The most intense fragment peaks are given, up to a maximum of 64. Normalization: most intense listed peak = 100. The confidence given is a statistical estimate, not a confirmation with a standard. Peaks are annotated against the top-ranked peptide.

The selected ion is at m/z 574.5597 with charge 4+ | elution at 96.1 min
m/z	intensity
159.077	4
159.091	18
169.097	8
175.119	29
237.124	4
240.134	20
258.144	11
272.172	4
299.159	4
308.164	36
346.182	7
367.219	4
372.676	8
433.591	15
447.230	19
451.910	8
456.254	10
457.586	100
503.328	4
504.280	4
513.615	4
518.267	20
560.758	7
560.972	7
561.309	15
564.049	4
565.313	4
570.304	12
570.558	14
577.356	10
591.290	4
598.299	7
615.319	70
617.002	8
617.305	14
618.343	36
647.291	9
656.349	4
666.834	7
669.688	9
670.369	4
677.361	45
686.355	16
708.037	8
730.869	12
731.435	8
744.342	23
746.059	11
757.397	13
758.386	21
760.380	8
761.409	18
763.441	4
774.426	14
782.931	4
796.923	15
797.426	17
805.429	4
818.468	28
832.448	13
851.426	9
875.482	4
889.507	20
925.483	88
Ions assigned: y1 at 175.12, y3 at 346.18, y4 at 447.23, y5 at 518.27, y6 at 615.32, y6^2+ at 308.16, y7 at 686.36, y8 at 757.40, y10 at 925.48, y15^2+ at 758.39, y16^2+ at 851.43, b11^3+ at 457.59, b13^3+ at 513.62, b14^2+ at 805.43, b15^3+ at 560.97, b17^3+ at 617.00, b19^3+ at 669.69, y6-17 at 598.30, y6-18^2+ at 299.16, b3-17 at 367.22, b5-17 at 577.36, b6-17 at 763.44, b11-17^2+ at 677.36, b13-17^2+ at 761.41, b14-17^2+ at 796.92, b15-17^2+ at 832.45, precursor-17^4+ at 570.30, TG internal at 159.08, PA internal at 169.10, PAA internal at 240.13, imm W at 159.09, precursor-17^4+ 13C at 570.56, b14-17^2+ 13C at 797.43
Candidate peptides:
- RARPIWYVGRDPAAAPATGNR (confident, 99%)
PTMs: none
Molecular formula: C101H159N35O27
Mass error: -2.1 ppm
Explained intensity: 68%
Cleavages seen: 11 of 20
Source protein: 2-oxoglutarate dehydrogenase-like, mitochondrial (OGDHL, Q9ULD0)
Protein positions: 965-985
Precursor neutral mass: 2294.210 Da

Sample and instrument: The sample material stems from Homo sapiens. Sample details: material: high-grade serous ovarian tumour tissue; clinical group: high-grade serous ovarian cancer. Digestion: trypsin. Dissociation method: HCD.